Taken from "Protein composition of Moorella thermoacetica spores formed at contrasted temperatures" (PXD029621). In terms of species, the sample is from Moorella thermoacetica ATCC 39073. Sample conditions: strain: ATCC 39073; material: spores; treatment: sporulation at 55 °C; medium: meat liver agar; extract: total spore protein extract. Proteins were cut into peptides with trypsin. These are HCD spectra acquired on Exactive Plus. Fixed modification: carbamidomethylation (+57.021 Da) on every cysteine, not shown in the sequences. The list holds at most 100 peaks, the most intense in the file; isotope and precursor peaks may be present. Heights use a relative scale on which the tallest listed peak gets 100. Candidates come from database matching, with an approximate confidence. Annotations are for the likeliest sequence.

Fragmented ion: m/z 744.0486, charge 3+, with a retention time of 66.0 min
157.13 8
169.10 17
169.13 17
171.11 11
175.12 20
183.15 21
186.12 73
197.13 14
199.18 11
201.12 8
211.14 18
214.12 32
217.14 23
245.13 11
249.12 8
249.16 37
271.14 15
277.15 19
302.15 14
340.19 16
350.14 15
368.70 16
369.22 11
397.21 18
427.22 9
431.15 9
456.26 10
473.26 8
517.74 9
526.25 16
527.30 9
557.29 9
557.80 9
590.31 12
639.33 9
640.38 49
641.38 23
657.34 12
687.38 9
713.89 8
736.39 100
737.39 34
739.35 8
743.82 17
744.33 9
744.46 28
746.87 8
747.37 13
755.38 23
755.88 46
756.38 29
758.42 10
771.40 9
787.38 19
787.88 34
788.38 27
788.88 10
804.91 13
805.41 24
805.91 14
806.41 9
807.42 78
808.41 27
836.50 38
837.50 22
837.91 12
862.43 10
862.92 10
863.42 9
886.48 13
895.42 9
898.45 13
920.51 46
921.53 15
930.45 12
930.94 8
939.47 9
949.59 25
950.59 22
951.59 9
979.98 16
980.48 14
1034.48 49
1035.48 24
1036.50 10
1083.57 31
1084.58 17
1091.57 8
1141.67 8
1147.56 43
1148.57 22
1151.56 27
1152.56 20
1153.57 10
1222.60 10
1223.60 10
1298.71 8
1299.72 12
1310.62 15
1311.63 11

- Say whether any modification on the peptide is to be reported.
  Yep: deamidation on N4.

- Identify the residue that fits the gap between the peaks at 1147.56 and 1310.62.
  A gap of 163.06 fits tyrosine (Y), residue mass 163.06.

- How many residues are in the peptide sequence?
  20 amino acid residues.

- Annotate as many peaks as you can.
  171.11 (b2); 340.19 (internal-PLE); 350.14 (internal-YDA); 368.70 (y6++); 397.21 (y3); 427.22 (internal-PLES); 517.74 (b10++); 526.25 (y4); 639.33 (y5); 736.39 (y6); 737.39 (y6 M+1); 807.42 (y7); 920.51 (y8); 1034.48 (b10); 1035.48 (b10 M+1); 1083.57 (y9); 1084.58 (y9 M+1); 1147.56 (b11); 1148.57 (b11 M+1); 1310.62 (b12); 1311.63 (b12 M+1)

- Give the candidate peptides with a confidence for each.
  {"LGDN(deam)GKVYDAIYIAPLESYK": "95%"}

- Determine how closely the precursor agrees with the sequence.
  The error is +1.5 ppm, given a calculated m/z of 744.0474.